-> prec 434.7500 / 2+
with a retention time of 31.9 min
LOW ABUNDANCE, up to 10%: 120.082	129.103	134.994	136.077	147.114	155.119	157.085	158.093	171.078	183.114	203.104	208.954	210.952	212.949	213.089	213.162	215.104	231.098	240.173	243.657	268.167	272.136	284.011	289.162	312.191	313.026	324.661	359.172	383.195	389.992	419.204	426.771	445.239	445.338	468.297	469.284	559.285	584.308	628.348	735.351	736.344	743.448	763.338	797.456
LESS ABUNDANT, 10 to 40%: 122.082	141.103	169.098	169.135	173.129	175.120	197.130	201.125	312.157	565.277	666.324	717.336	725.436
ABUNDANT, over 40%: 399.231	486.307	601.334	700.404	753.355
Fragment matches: y1 at 175.120, y4 at 486.307, y4++ at 243.657, y5 at 601.334, y6 at 700.404, y7 at 797.456, y7++ at 399.231, b2 at 169.098, b3 at 268.167, b4 at 383.195, y1-NH3 at 158.093, y4-H2O at 468.297, y4-NH3 at 469.284, y5-NH3 at 584.308, a2 at 141.103, a3 at 240.173, int PV-CO at 169.135, int PV at 197.130, int DP at 213.089, int VD at 215.104, int PVD at 312.157
Assignment: APVDPTLR [99%]
PTMs: none; Explained intensity: 63%; Protein: Parafibromin (CDC73, Q6P1J9); Residues: 274-281; Organism: Homo sapiens; Measured neutral mass: 867.485 Da

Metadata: The sample is from Homo sapiens. The experiment used HCD for fragmentation.